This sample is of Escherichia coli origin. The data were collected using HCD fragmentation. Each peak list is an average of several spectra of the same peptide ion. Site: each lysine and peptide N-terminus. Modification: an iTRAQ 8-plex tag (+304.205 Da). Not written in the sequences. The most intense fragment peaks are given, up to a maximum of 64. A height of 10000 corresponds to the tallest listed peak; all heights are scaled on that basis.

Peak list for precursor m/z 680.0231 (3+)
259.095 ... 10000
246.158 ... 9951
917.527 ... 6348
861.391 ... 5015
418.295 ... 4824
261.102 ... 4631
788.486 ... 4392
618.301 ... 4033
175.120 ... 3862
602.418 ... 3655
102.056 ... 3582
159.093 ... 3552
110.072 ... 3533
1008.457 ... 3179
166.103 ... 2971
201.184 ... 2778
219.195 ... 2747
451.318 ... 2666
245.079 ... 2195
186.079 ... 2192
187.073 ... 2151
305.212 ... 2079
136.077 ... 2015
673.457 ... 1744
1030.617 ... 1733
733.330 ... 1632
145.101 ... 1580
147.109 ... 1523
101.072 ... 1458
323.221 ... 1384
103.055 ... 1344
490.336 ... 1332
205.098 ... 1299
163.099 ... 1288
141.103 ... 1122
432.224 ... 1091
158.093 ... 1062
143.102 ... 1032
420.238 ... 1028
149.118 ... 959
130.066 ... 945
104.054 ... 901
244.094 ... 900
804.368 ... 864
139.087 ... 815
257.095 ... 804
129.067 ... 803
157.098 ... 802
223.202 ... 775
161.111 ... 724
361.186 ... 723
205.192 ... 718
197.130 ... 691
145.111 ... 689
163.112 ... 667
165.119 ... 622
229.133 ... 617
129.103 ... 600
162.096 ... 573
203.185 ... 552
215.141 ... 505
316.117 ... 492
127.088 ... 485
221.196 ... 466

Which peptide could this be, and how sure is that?
LAIADELFGADWADAR
Confidence: 99%
Next best: none close

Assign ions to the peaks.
{"GA-CO internal": 101.072, "Imm-E": 102.056, "GA internal": 129.067, "y1-NH3": 158.093, "Imm-W": 159.093, "y1": 175.120, "AD internal": 187.073, "FG internal": 205.098, "y2-NH3": 229.133, "GAD internal": 244.094, "DE internal": 245.079, "y2": 246.158, "intact tag": 305.212, "ADE internal": 316.117, "y3": 361.186, "b1": 418.295, "y4": 432.224, "b3": 602.418, "y5": 618.301, "b4": 673.457, "y6": 733.330, "b5": 788.486, "y7": 804.368, "y8": 861.391, "b6": 917.527, "y9": 1008.457, "b7": 1030.617}